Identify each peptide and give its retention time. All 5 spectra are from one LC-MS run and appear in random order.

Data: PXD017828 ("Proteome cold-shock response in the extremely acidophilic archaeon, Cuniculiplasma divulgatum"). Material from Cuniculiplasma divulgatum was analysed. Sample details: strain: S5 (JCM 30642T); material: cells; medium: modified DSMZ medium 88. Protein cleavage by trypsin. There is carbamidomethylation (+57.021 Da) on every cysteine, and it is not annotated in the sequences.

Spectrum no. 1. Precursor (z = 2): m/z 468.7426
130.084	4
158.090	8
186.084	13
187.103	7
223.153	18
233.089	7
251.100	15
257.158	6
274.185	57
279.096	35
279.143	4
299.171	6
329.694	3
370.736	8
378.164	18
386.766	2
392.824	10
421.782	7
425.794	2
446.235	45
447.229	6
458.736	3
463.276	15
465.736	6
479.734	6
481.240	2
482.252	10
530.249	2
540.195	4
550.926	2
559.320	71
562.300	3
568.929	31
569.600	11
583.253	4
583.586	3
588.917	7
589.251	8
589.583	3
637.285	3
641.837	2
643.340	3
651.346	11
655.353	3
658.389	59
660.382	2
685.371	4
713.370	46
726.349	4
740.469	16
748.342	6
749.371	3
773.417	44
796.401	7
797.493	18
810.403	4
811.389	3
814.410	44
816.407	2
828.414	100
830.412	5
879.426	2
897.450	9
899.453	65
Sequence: YDVIGDVR, 0.99
Fragment ions: {"559.320": "y5", "658.389": "y6", "274.185": "y2", "446.235": "y4", "773.417": "y7", "279.096": "b2", "378.164": "b3", "251.100": "a2", "158.090": "y1-NH3", "257.158": "y2-NH3", "329.694": "y6++"}
RT: 46.7 min

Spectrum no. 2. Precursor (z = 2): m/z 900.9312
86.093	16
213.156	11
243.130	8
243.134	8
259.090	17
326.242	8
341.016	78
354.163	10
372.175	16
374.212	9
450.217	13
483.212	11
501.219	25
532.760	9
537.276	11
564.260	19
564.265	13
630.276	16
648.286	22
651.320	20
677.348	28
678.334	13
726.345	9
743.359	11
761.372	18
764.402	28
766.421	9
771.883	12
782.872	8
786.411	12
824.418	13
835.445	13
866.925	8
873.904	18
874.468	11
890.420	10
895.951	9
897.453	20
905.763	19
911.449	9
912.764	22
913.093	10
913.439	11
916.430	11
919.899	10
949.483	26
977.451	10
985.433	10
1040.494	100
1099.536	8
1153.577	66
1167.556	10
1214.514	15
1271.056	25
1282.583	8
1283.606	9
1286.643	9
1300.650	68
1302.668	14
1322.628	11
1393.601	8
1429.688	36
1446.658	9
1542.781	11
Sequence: EELEFLESFINSSEK, 0.99
Fragment ions: {"1040.494": "y9", "1300.650": "y11", "1153.577": "y10", "1429.688": "y12", "677.348": "y6", "501.219": "b4", "648.286": "b5", "564.260": "y5", "761.372": "b6", "259.090": "b2", "372.175": "b3", "630.276": "b5-H2O", "450.217": "y4", "824.418": "y7", "771.883": "y13++", "483.212": "b4-H2O", "1542.781": "y13", "743.359": "b6-H2O", "890.420": "b7", "354.163": "b3-H2O", "977.451": "b8", "911.449": "y8", "1283.606": "y11-NH3", "243.134": "internal-EL"}
RT: 77.2 min

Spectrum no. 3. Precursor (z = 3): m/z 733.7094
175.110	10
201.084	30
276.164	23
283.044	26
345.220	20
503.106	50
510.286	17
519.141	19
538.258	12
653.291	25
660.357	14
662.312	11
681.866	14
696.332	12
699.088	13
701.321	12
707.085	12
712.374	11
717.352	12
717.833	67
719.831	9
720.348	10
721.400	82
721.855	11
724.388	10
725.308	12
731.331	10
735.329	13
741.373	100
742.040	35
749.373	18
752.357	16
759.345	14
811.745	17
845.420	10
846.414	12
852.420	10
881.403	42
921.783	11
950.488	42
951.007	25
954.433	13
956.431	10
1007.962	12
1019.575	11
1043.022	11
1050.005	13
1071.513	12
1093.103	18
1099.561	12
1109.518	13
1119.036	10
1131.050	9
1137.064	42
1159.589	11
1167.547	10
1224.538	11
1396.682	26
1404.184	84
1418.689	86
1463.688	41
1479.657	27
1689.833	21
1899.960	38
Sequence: AEVPLPVGIVDEVEVDFDTR, 0.99
Fragment ions: {"1418.689": "y12-H2O", "881.403": "y7", "950.488": "y17++", "1899.960": "y17", "201.084": "b2", "653.291": "y5", "276.164": "y2", "1689.833": "y15", "510.286": "b5", "752.357": "y6", "735.329": "y6-NH3", "1109.518": "y9", "538.258": "y4", "1224.538": "y10", "662.312": "y11++", "845.420": "y15++"}
RT: 84.8 min

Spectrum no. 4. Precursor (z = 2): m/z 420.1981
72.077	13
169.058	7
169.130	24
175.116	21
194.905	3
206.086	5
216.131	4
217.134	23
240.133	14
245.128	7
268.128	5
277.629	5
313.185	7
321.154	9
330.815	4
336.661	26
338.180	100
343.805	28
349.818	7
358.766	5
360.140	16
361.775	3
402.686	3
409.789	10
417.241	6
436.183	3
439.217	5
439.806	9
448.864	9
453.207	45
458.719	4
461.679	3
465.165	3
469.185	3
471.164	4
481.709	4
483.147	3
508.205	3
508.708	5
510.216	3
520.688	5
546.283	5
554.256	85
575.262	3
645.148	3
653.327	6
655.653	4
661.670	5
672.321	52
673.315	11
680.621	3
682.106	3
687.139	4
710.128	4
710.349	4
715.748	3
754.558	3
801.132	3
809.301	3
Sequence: EGVTDYR, 0.99
Fragment ions: {"338.180": "y2", "554.256": "y4", "453.207": "y3", "175.116": "y1", "321.154": "y2-NH3", "169.058": "b2-H2O", "653.327": "y5", "277.629": "y4++", "268.128": "b3-H2O", "710.349": "y6", "436.183": "y3-NH3"}
RT: 35.2 min

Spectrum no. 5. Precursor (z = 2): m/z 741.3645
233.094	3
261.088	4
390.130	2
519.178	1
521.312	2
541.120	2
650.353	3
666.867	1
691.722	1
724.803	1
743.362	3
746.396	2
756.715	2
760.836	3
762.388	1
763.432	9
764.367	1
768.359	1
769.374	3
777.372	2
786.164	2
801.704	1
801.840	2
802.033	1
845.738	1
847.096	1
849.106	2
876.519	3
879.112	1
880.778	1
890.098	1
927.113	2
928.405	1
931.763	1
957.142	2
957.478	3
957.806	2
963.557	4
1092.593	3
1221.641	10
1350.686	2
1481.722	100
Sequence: MEEESIIENFIK, 0.99
Fragment ions: {"1481.722": "p", "1221.641": "y10", "763.432": "y6", "261.088": "b2", "963.557": "y8", "233.094": "a2", "1092.593": "y9", "876.519": "y7", "650.353": "y5", "390.130": "b3", "521.312": "y4", "1350.686": "y11", "519.178": "b4"}
RT: 69.5 min